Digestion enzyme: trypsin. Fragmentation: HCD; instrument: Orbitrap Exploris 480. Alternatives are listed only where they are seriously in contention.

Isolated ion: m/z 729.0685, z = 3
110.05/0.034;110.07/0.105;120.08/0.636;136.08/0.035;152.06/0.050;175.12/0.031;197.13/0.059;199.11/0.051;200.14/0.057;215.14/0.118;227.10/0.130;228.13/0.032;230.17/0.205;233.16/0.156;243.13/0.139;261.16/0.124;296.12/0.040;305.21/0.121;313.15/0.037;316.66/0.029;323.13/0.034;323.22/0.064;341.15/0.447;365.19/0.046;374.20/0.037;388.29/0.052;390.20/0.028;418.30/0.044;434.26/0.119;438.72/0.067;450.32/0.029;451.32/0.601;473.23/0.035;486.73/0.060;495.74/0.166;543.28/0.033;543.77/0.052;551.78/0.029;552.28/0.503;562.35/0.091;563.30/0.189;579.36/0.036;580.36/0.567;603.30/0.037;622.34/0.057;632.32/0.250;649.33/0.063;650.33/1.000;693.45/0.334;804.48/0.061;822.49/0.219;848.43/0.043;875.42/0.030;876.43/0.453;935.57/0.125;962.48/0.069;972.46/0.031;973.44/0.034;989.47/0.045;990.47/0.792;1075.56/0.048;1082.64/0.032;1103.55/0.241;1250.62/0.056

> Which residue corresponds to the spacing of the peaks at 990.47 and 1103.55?
The two peaks differ by 113.08; this matches leucine or isoleucine (L/I), residue mass 113.08.

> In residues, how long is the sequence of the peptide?
Length: 13 residues.

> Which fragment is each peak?
451.32 y1 +K[TMTpro]
580.36 y2 +E
693.45 y3 +L
822.49 y4 +E
935.57 y5 +L
1082.64 y6 +F
434.26 b1 +[TMTpro]-E
563.30 b2 +E
650.33 b3 +S
876.43 b5 +PE
990.47 b6 +N
1103.55 b7 +L
1250.62 b8 +F
562.35 y2-H2O
804.48 y4-H2O
632.32 b3-H2O
972.46 b6-H2O
973.44 b6-NH3
622.34 a3
848.43 a5
962.48 a6
1075.56 a7
199.11 PE-CO internal
200.14 NL-CO internal
215.14 LE-CO internal
227.10 PE internal
228.13 NL internal
233.16 LF-CO internal
243.13 LE internal
261.16 LF internal
323.13 PEN-H2O internal
341.15 PEN internal
390.20 FLE internal
120.08 immonium F
305.21 whole tag

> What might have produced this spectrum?
[TMTpro]-EESPENLFLELEK[TMTpro]
Probability correct: 0.99
Also possible: n/a

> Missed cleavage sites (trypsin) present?
None were missed.

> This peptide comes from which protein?
Protein virilizer homolog (VIRMA, Q69YN4), residues 1446 to 1458.

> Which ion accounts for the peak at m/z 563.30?
For m/z 563.30, the assignment is b2: the first 2 residues (EE), charge 1+.

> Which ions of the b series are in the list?
b1, b2, b3, b5, b6, b7 and b8.